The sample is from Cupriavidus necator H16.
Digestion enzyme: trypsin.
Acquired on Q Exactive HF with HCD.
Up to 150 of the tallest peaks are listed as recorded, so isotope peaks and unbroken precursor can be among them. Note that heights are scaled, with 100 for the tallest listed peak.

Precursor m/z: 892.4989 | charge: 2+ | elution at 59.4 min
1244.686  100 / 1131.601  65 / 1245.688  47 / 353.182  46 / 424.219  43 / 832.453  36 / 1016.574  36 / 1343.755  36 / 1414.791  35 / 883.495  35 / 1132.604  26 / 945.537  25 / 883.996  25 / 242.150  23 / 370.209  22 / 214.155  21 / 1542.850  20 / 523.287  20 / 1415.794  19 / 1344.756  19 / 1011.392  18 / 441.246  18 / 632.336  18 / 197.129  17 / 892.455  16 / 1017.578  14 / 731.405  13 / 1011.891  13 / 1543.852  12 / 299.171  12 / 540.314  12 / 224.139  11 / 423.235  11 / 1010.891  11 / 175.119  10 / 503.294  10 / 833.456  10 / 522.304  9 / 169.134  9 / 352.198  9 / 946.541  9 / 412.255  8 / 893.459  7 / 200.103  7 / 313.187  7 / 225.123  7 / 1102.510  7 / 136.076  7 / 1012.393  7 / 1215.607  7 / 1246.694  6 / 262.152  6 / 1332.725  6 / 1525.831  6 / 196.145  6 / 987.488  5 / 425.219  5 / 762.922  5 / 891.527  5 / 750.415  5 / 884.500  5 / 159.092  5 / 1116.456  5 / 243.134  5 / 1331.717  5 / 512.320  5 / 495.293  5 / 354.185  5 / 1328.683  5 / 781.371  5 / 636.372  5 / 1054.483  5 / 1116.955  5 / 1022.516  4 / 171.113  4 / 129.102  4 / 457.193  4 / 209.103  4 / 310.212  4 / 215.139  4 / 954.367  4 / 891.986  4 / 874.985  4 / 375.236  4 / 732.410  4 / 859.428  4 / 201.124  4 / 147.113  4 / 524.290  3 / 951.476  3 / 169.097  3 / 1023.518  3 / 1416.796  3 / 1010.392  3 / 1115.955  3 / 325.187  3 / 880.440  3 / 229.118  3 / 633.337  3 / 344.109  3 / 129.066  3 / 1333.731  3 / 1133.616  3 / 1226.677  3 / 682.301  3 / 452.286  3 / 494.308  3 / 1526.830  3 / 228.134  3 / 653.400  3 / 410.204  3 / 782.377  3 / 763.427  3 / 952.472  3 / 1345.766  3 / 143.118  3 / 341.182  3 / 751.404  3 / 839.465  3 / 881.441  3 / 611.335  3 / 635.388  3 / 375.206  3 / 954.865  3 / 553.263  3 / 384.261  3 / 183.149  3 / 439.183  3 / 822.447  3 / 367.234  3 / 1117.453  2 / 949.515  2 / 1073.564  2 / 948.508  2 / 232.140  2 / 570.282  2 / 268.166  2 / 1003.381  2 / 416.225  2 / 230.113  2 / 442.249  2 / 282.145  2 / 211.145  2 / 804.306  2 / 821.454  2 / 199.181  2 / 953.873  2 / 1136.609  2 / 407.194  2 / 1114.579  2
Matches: {"QLQAVLDALTVEQLSR": "99%"}
Modified residues: none | Error: -0.4 ppm | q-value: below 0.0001 | Protein: Triosephosphate isomerase (tpiA, Q0KCT2) | Residues: 143-158 | Taxon: Cupriavidus necator | Measured neutral mass: 1782.983 Da | Order taken from the database: Q1-L2
Ions assigned: 175.119 [y1] | 262.152 [y2] | 375.236 [y3] | 503.294 [y4] | 632.336 [y5] | 731.405 [y6] | 832.453 [y7] | 945.537 [y8] | 1016.574 [y9] | 1131.601 [y10] | 1244.686 [y11] | 1343.755 [y12] | 1414.791 [y13] | 1542.850 [y14] | 242.150 [b2] | 370.209 [b3] | 441.246 [b4] | 540.314 [b5] | 653.400 [b6] | 839.465 [b8] | 1114.579 [y10-NH3] | 1226.677 [y11-H2O] | 1525.831 [y14-NH3] | 762.922 [y14-H2O^2] | 224.139 [b2-H2O] | 225.123 [b2-NH3] | 352.198 [b3-H2O] | 353.182 [b3-NH3] | 423.235 [b4-H2O] | 424.219 [b4-NH3] | 522.304 [b5-H2O] | 523.287 [b5-NH3] | 635.388 [b6-H2O] | 636.372 [b6-NH3] | 750.415 [b7-H2O] | 751.404 [b7-NH3] | 821.454 [b8-H2O] | 214.155 [a2] | 512.320 [a5] | 883.495 [precursor-H2O^2] | 143.118 [AV-CO internal] | 171.113 [AV internal] | 197.129 [LT-H2O internal] | 200.103 [QA internal] | 201.124 [TV internal] | 215.139 [LT internal] | 229.118 [LD internal] | 299.171 [QAV internal] | 313.187 [LQA internal] | 412.255 [LQAV internal] | 354.185 [b3-NH3 iso1] | 425.219 [b4-NH3 iso1] | 442.249 [b4 iso1] | 524.290 [b5-NH3 iso1] | 633.337 [y5 iso1] | 732.410 [y6 iso1] | 763.427 [y14-H2O^2 iso1] | 833.456 [y7 iso1] | 883.996 [precursor-H2O^2 iso1] | 884.500 [precursor-H2O^2 iso2] | 946.541 [y8 iso1] | 1017.578 [y9 iso1] | 1132.604 [y10 iso1] | 1133.616 [y10 iso2] | 1245.688 [y11 iso1] | 1246.694 [y11 iso2] | 1344.756 [y12 iso1] | 1345.766 [y12 iso2] | 1415.794 [y13 iso1] | 1416.796 [y13 iso2] | 1526.830 [y14-NH3 iso1] | 1543.852 [y14 iso1]